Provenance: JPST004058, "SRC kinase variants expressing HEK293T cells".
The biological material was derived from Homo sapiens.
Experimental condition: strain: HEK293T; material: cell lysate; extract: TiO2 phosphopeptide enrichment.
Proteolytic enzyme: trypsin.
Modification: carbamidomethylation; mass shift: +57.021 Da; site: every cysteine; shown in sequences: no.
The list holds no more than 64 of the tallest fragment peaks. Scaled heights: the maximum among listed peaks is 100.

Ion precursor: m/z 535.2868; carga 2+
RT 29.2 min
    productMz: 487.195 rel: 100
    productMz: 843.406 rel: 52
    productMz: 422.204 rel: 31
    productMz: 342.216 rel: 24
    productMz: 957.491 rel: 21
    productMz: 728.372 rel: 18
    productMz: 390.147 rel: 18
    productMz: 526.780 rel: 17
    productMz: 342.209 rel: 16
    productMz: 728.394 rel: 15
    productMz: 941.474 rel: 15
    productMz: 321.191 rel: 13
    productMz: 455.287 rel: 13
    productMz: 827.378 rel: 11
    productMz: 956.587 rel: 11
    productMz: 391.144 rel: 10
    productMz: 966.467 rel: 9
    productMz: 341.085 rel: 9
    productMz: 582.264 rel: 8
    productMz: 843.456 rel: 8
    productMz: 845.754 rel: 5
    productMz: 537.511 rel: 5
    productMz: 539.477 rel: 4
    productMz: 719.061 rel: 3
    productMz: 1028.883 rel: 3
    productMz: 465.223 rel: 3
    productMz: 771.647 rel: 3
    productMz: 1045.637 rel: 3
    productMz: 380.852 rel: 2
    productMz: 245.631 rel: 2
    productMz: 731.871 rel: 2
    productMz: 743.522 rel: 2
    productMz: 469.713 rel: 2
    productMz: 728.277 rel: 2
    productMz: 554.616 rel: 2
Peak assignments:
- 390.147: y2 +Y(+79.97)K
- 487.195: y3 +P
- 728.372: y5 +LK
- 843.406: y6 +D
- 422.204: y6^2+
- 342.209: b3 +LLD
- 455.287: b4 +L
- 526.780: prec-17^2+
ID: LLDLKPY(+79.97)K
Confidence: secure
PTMs: phosphorylation on Y7; Monoisotopic mass: 1068.5620 Da; Backbone bonds with an ion: 5 of 7; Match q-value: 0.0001; Source protein: mRNA-capping enzyme (RNGTT, O60942); Residues whose order the peaks leave open: Y7-K8